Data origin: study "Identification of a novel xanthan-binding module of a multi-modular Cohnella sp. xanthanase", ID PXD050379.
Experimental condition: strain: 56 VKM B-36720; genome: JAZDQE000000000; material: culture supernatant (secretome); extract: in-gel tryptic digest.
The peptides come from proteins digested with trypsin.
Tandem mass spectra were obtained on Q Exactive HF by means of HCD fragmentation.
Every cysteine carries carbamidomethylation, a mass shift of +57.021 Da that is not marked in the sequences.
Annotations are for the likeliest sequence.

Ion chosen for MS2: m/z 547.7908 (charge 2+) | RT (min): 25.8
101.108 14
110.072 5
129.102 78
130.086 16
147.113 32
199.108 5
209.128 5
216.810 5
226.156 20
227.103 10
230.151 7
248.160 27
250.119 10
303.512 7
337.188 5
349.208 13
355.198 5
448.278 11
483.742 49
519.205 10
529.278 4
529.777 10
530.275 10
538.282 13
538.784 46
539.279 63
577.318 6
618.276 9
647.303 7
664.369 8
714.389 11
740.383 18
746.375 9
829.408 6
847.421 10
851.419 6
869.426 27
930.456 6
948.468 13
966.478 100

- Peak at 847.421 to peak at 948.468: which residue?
  The residue matching the gap of 101.047 is threonine (T), residue mass 101.048.

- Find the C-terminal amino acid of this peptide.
  K, that is, lysine.

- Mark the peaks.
  a(1) at 101.11 | y(1)-H2O at 129.10 | y(1)-NH3 at 130.09 | y(1) at 147.11 | PE-CO internal at 199.11 | b(2)-NH3 at 209.13 | b(2) at 226.16 | PE internal at 227.10 | y(2)-H2O at 230.15 | y(2) at 248.16 | b(3)-H2O at 337.19 | y(3) at 349.21 | b(3) at 355.20 | y(4) at 448.28 | y(8)^2 at 483.74 | PEYE internal at 519.21 | precursor-H2O^2 at 538.78 | precursor-NH3^2 at 539.28 | y(5) at 577.32 | PEYEV internal at 618.28 | b(5) at 647.30 | y(6) at 740.38 | b(6) at 746.38 | b(7)-H2O at 829.41 | b(7) at 847.42 | y(7)-H2O at 851.42 | y(7) at 869.43 | b(8)-H2O at 930.46 | b(8) at 948.47 | y(8) at 966.48

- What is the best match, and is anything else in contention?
  KPEYEVTTK - 99%

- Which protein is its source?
  Efflux RND transporter periplasmic adaptor subunit (KB449_16190, A0ABT6TI65, Cohnella hashimotonis), residues 61 to 69.

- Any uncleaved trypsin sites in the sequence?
  No site was missed.

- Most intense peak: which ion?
  m/z 966.478, ion y(8), the last 8 residues (PEYEVTTK), charge 1+.

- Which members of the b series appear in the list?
  b2, b3, b5, b6, b7 and b8.